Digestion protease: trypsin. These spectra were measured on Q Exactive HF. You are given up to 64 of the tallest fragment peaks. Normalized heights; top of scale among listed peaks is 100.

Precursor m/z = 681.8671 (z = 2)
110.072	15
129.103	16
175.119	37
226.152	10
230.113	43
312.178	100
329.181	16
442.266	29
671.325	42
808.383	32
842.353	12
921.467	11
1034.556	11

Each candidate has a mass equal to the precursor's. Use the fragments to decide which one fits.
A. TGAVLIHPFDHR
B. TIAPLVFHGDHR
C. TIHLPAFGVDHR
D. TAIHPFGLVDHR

TGAVLIHPFDHR, candidate A. b and y ion matches: 9 for A, 2 for B, 2 for C and 2 for D.

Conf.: 0.99
Interpreted peaks:
- 110.072: imm H
- 175.119: y1
- 230.113: b3
- 312.178: y2
- 329.181: b4
- 442.266: b5
- 671.325: y5
- 808.383: y6
- 921.467: y7
- 1034.556: y8